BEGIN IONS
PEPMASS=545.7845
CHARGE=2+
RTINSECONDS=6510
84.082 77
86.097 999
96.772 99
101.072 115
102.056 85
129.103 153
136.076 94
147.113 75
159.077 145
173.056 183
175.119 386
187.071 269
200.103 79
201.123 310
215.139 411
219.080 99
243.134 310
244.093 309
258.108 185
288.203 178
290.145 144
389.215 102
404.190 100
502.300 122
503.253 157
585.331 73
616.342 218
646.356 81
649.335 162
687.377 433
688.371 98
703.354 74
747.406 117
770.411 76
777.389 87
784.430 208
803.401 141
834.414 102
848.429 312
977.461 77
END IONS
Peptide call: LEAQM[+15.9949]LVDR
Probability: 0.99
Other possibilities: n/a
Modifications: oxidation on M5
Molecular formula: C45H79N13O16S
Precursor error: +5.1 ppm
Cleavages seen: 8 of 8
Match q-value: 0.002
Precursor neutral mass: 1089.554 Da
Residues the ladder does not order: none
Identified fragments:
* 86.097 = Imm-L/I
* 101.072 = Imm-Q
* 102.056 = Imm-E
* 175.119 = y1
* 200.103 = int(AQ)
* 215.139 = a2
* 243.134 = b2
* 290.145 = y2
* 389.215 = y3
* 502.300 = y4
* 585.331 = y5-CH4SO
* 649.335 = y5
* 777.389 = y6
* 784.430 = y7-CH4SO
* 848.429 = y7
* 977.461 = y8

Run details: Peptides were generated by digestion with trypsin. Setup: Q Exactive, HCD.